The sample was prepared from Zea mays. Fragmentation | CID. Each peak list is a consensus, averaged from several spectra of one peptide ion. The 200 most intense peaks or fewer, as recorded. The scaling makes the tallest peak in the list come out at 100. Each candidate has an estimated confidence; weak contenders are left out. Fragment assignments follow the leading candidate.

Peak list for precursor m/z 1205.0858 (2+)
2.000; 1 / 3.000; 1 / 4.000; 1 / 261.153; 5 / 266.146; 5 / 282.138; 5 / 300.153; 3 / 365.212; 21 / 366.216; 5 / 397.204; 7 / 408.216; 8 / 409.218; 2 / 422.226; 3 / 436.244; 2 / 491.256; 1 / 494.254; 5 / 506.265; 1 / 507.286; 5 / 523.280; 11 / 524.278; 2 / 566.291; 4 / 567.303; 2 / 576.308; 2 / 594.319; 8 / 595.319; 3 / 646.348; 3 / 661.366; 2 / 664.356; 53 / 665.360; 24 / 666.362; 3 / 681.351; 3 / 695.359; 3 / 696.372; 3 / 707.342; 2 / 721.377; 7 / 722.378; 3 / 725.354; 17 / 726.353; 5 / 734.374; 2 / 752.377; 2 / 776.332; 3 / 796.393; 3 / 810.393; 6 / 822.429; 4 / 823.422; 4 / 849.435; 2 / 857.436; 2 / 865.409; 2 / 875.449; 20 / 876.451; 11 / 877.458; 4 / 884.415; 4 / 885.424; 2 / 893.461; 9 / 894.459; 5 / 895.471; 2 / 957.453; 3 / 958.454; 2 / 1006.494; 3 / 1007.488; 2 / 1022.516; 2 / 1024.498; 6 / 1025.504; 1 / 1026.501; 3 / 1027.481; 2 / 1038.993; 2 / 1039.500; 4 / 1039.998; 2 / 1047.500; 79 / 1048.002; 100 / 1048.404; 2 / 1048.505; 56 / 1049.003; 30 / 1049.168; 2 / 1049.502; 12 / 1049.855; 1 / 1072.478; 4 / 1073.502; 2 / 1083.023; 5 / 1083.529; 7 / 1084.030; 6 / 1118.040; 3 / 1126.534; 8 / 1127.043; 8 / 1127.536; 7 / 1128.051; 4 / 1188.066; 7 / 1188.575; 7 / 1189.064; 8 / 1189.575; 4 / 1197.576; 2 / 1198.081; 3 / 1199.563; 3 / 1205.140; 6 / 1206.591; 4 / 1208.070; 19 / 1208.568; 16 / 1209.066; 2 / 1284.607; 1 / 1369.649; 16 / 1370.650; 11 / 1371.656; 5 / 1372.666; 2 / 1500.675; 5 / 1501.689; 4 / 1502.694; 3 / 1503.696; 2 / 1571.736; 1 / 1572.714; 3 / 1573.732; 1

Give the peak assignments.
mz,ion
664.356,b7
665.360,b7 iso1
365.212,int(PPAV)
875.449,b10-18
1369.649,y12
523.280,int(PPAVGT)
1370.650,y12 iso1
876.451,b10-18 iso1
893.461,b10
594.319,y5
408.216,y3
397.204,b4
721.377,b8
810.393,y7
894.459,b10 iso1
266.146,int(APP)
366.216,int(PPAV) iso1
261.153,y2
1371.656,y12 iso2
507.286,y4
494.254,b5
282.138,b3-18
1072.478,y9
823.422,b9 iso1
822.429,b9
877.458,b10-18 iso2
695.359,y6
300.153,b3
666.362,b7 iso2
696.372,y6 iso1
957.453,y8
595.319,y5 iso1
646.348,b7-18
722.378,b8 iso1
895.471,b10 iso2
958.454,y8 iso1
1372.666,y12 iso3
524.278,int(PPAVGT) iso1
409.218,y3 iso1
576.308,y5-18

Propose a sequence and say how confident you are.
[+42.0106]-VSAPPAVGTAM[+15.9949]PSLDFDTSVFNK
ID confidence: 0.99
Not ruled out: nothing close

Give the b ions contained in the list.
b3, b4, b5, b7, b8, b9 and b10.

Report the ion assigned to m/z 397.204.
Peak m/z 397.204 -> b4: the first 4 residues (VSAP), charge 1+.